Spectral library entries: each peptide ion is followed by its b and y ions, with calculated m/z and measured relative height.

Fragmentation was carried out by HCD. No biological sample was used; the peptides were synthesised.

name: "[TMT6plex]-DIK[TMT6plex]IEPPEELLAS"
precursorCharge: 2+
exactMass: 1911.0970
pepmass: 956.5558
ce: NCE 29
msms:
  - [345.197, 4, "b1"]
  - [577.863, 9, "b6(2+)"]
  - [626.389, 1, "b7(2+)"]
  - [690.911, 12, "b8(2+)"]
  - [755.432, 71, "b9(2+)"]
  - [811.974, 100, "b10(2+)"]
  - [815.539, 3, "b3"]
  - [855.446, 14, "y8"]
  - [868.516, 68, "b11(2+)"]
  - [904.034, 37, "b12(2+)"]
  - [928.623, 4, "b4"]
  - [1057.666, 25, "b5"]
  - [1154.719, 1, "b6"]
  - [1509.856, 2, "b9"]
  - [1622.941, 1, "b10"]

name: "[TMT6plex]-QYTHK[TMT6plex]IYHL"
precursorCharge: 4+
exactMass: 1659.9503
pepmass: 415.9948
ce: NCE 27
msms:
  - [132.102, 50, "y1"]
  - [269.161, 27, "y2"]
  - [358.229, 38, "b1"]
  - [372.890, 55, "b5(3+)"]
  - [380.203, 20, "b4(2+)"]
  - [410.585, 100, "b6(3+)"]
  - [451.787, 29, "y5(2+)"]
  - [464.940, 58, "b7(3+)"]
  - [510.626, 50, "b8(3+)"]
  - [520.316, 70, "y6(2+)"]
  - [521.292, 35, "b2"]
  - [558.832, 18, "b5(2+)"]
  - [615.374, 29, "b6(2+)"]
  - [622.340, 27, "b3"]
  - [696.906, 52, "b7(2+)"]

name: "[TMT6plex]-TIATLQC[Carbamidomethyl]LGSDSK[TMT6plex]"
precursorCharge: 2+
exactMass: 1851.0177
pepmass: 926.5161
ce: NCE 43
msms:
  - [331.218, 100, "b1"]
  - [376.276, 21, "y1"]
  - [444.302, 63, "b2"]
  - [463.308, 78, "y2"]
  - [515.339, 70, "b3"]
  - [578.335, 12, "y3"]
  - [616.387, 56, "b4"]
  - [665.367, 9, "y4"]
  - [722.388, 23, "y5"]
  - [729.471, 19, "b5"]
  - [835.472, 11, "y6"]
  - [857.529, 16, "b6"]
  - [995.503, 12, "y7"]
  - [1017.560, 6, "b7"]
  - [1123.562, 4, "y8"]
  - [1236.646, 4, "y9"]

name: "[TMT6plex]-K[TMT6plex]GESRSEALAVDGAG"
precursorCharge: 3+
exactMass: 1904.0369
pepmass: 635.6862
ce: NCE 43
msms:
  - [147.076, 38, "y2"]
  - [204.098, 7, "y3"]
  - [294.218, 4, "b1(2+)"]
  - [319.125, 2, "y4"]
  - [322.728, 2, "b2(2+)"]
  - [387.250, 11, "b3(2+)"]
  - [430.766, 3, "b4(2+)"]
  - [508.816, 10, "b5(2+)"]
  - [552.332, 5, "b6(2+)"]
  - [587.428, 6, "b1"]
  - [616.854, 65, "b7(2+)"]
  - [652.372, 81, "b8(2+)"]
  - [708.914, 100, "b9(2+)"]
  - [744.433, 68, "b10(2+)"]
  - [773.492, 8, "b3"]
  - [793.967, 6, "b11(2+)"]
  - [851.480, 22, "b12(2+)"]
  - [860.524, 2, "b4"]
  - [879.991, 7, "b13(2+)"]
  - [1232.700, 3, "b7"]
  - [1303.737, 5, "b8"]

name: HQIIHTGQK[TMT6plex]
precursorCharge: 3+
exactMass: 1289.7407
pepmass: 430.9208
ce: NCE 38
msms:
  - [266.125, 52, "b2"]
  - [315.180, 20, "b5(2+)"]
  - [376.276, 100, "y1"]
  - [379.209, 54, "b3"]
  - [400.235, 21, "y5(2+)"]
  - [492.293, 54, "b4"]
  - [504.334, 39, "y2"]
  - [561.356, 89, "y3"]
  - [662.403, 65, "y4"]
  - [799.462, 18, "y5"]

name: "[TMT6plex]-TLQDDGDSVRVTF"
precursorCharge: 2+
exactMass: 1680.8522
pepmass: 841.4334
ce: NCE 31
msms:
  - [166.086, 3, "y1"]
  - [267.134, 10, "y2"]
  - [331.218, 34, "b1"]
  - [444.302, 23, "b2"]
  - [572.361, 18, "b3"]
  - [621.372, 5, "y5"]
  - [658.836, 41, "b10(2+)"]
  - [687.387, 58, "b4"]
  - [708.404, 100, "y6"]
  - [758.894, 26, "b12(2+)"]
  - [802.414, 77, "b5"]
  - [823.431, 6, "y7"]
  - [859.436, 4, "b6"]
  - [880.452, 83, "y8"]
  - [974.463, 65, "b7"]
  - [995.479, 39, "y9"]
  - [1061.495, 12, "b8"]
  - [1110.506, 11, "y10"]
  - [1160.563, 7, "b9"]
  - [1238.565, 11, "y11"]
  - [1351.649, 12, "y12"]

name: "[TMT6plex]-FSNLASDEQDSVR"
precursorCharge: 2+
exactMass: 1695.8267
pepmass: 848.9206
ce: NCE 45
msms:
  - [175.119, 99, "y1"]
  - [274.187, 15, "y2"]
  - [361.219, 100, "y3"]
  - [377.239, 41, "b1"]
  - [464.271, 24, "b2"]
  - [476.246, 6, "y4"]
  - [578.314, 51, "b3"]
  - [604.305, 10, "y5"]
  - [691.398, 22, "b4"]
  - [733.348, 20, "y6"]
  - [762.435, 11, "b5"]
  - [848.374, 2, "y7"]
  - [849.467, 3, "b6"]
  - [935.406, 2, "y8"]
  - [964.494, 9, "b7"]
  - [1006.444, 3, "y9"]
  - [1093.536, 2, "b8"]
  - [1119.528, 1, "y10"]
  - [1320.603, 1, "y12"]

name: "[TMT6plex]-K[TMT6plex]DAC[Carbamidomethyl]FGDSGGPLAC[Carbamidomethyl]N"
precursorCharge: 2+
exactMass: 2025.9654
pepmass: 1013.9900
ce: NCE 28
msms:
  - [293.091, 23, "y2"]
  - [364.129, 8, "y3"]
  - [574.265, 20, "y5"]
  - [587.428, 6, "b1"]
  - [626.823, 43, "b7(2+)"]
  - [631.287, 9, "y6"]
  - [670.339, 5, "b8(2+)"]
  - [688.308, 4, "y7"]
  - [698.850, 6, "b9(2+)"]
  - [702.455, 20, "b2"]
  - [727.361, 34, "b10(2+)"]
  - [773.492, 4, "b3"]
  - [775.340, 12, "y8"]
  - [775.887, 21, "b11(2+)"]
  - [832.429, 100, "b12(2+)"]
  - [867.948, 90, "b13(2+)"]
  - [933.523, 5, "b4"]
  - [947.963, 37, "b14(2+)"]
  - [1080.591, 6, "b5"]
  - [1094.457, 2, "y11"]
  - [1137.613, 3, "b6"]
  - [1252.640, 20, "b7"]
  - [1325.525, 2, "y13"]
  - [1339.672, 5, "b8"]
  - [1396.693, 6, "b9"]
  - [1453.715, 8, "b10"]
  - [1663.851, 2, "b12"]
  - [1734.889, 3, "b13"]

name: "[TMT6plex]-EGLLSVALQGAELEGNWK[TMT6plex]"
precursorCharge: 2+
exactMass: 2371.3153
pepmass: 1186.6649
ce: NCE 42
msms:
  - [359.213, 43, "b1"]
  - [376.276, 55, "y1"]
  - [416.234, 76, "b2"]
  - [529.318, 100, "b3"]
  - [562.355, 33, "y2"]
  - [642.402, 54, "b4"]
  - [676.398, 10, "y3"]
  - [729.434, 63, "b5"]
  - [733.419, 26, "y4"]
  - [828.503, 25, "b6"]
  - [862.462, 9, "y5"]
  - [899.540, 33, "b7"]
  - [975.546, 6, "y6"]
  - [1012.624, 8, "b8"]
  - [1104.589, 3, "y7"]
  - [1140.683, 3, "b9"]
  - [1175.626, 2, "y8"]
  - [1197.704, 3, "b10"]
  - [1232.647, 5, "y9"]
  - [1268.741, 1, "b11"]
  - [1360.706, 1, "y10"]
  - [1397.784, 1, "b12"]
  - [1544.827, 1, "y12"]